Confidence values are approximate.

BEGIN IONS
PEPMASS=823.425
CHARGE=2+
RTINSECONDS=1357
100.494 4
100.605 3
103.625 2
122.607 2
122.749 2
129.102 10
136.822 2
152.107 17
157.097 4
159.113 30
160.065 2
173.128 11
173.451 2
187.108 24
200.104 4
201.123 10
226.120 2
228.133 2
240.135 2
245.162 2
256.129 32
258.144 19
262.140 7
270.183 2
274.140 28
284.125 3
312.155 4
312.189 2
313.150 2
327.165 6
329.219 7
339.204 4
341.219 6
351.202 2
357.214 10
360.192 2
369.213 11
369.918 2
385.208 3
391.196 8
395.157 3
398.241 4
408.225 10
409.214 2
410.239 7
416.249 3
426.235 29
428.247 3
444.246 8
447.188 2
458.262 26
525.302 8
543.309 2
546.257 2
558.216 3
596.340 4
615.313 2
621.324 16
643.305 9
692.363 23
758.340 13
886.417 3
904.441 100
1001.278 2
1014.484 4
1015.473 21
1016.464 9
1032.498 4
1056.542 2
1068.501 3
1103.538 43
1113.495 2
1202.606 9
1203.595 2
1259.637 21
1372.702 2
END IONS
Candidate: SVSLGVAQPDAYK[Crotonyl]DK
Chance of being right: 99%
PTMs: crotonylation on K13
Molecular formula: C73H116N18O25
Calculated monoisotopic mass: 1644.8359 Da
From protein: Uncharacterized protein YggE (yggE, P0ADS7)
Observed mass: 1644.835 Da
Peak assignments: 904.441 = y7, 1103.538 = y9, 256.129 = b3-H2O, 159.113 = a2, 426.235 = b5-H2O, 274.140 = b3, 458.262 = y3, 187.108 = b2, 692.363 = y5, 1259.637 = y11, 1015.473 = y8-NH3, 258.144 = int SLG, 621.324 = y4, 758.340 = int PDAYK[Crotonyl]D, 369.213 = b4-H2O, 173.128 = int SL-CO, 201.123 = int SL, 357.214 = int VSLG, 129.102 = y1-H2O, 1202.606 = y10, 643.305 = int PDAYK[Crotonyl], 444.246 = b5, 525.302 = b6-H2O, 262.140 = y2, 341.219 = int LGVA, 312.155 = int K[Crotonyl]D, 200.104 = int AQ, 1032.498 = y8, 157.097 = int GV, 596.340 = b7-H2O, 1014.484 = y8-H2O, 284.125 = int PDA, 416.249 = a5, 360.192 = int YK[Crotonyl], 240.135 = int SLG-H2O, 447.188 = int PDAY, 543.309 = b6, 270.183 = int LGV, 226.120 = int QP, 546.257 = int DAYK[Crotonyl], 228.133 = int GVA, 1372.702 = y12

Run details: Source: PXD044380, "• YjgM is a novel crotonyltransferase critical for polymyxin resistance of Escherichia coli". Organism of origin: Escherichia coli. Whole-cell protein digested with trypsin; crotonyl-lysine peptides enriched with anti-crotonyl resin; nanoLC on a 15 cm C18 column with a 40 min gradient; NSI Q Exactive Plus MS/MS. Proteolytic enzyme: trypsin. Acquired with HCD fragmentation.